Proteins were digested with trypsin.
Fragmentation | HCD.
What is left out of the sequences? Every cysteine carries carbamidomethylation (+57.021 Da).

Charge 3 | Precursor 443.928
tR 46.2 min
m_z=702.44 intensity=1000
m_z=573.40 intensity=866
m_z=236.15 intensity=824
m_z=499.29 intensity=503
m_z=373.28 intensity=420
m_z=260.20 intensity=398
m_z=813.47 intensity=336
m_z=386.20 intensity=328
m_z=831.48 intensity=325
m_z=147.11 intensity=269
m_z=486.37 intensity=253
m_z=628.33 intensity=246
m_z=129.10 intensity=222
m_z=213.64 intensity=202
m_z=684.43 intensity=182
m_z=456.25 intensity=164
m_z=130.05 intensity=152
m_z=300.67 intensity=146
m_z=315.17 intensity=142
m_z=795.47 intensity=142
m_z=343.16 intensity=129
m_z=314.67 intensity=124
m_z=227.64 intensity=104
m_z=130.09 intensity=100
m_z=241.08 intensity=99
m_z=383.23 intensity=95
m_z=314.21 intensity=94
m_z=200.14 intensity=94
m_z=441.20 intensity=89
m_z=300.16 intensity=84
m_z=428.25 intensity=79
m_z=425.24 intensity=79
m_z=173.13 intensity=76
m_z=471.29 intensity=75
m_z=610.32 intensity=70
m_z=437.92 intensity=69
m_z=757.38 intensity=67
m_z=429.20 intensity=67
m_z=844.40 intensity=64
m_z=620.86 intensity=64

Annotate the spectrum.
- y1 +K, 147.11
- y2 +L, 260.20
- y3 +L, 373.28
- y4 +L, 486.37
- y5 +S, 573.40
- y6 +E, 702.44
- y7 +E, 831.48
- b2 +AK, 200.14
- b3 +D, 315.17
- b4 +A, 386.20
- b5 +L, 499.29
- b6 +E, 628.33
- b6++, 314.67
- b7 +E, 757.38
- b8 +S, 844.40
- y1-H2O, 129.10
- y1-NH3, 130.09
- y6-H2O, 684.43
- y7-H2O, 813.47
- y11-H2O++, 620.86
- b6-H2O, 610.32
- a5, 471.29
- precursor-H2O+++, 437.92
- internal-DAL, 300.16
- internal-SLL, 314.21
- internal-KDAL, 428.25
- internal-DALE, 429.20

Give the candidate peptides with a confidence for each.
AKDALEESLLLK
Estimated confidence: 99%
Other candidates: none in contention

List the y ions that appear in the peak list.
y1, y2, y3, y4, y5, y6 and y7.